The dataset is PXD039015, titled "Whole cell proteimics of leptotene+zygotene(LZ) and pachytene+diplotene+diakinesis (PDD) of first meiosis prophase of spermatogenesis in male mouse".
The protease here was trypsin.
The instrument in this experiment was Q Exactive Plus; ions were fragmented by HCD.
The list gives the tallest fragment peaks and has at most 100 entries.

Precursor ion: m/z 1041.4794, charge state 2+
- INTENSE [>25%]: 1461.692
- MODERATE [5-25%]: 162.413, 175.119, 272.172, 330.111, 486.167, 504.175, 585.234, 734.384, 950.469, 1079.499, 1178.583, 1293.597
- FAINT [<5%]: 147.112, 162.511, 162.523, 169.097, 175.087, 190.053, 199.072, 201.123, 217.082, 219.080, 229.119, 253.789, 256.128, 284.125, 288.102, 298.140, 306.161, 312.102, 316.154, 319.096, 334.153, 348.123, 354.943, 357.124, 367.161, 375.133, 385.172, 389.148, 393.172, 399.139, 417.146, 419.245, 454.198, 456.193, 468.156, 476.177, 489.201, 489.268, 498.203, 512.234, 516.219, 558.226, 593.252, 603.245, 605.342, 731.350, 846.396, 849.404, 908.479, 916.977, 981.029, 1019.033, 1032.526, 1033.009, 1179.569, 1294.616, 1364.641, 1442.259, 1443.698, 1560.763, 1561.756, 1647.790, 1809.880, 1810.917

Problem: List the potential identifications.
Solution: ESMSSVPADVETDESVLMR, almost certain

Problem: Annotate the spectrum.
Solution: 169.10 is internal PA, 175.12 is y1, 199.07 is b2-H2O, 201.12 is internal VE-CO, 217.08 is b2, 219.08 is internal SM, 229.12 is internal VE, 284.13 is internal PAD, 306.16 is y2, 330.11 is b3-H2O, 348.12 is b3, 417.15 is b4-H2O, 419.25 is y3, 504.18 is b5-H2O, 512.23 is internal PADVE, 603.25 is b6-H2O, 605.34 is y5, 731.35 is y13²⁺, 734.38 is y6, 849.40 is y7, 950.47 is y8, 1079.50 is y9, 1178.58 is y10, 1293.60 is y11, 1364.64 is y12, 1443.70 is y13-H2O, 1461.69 is y13, 1560.76 is y14, 1561.76 is y14 13C, 1647.79 is y15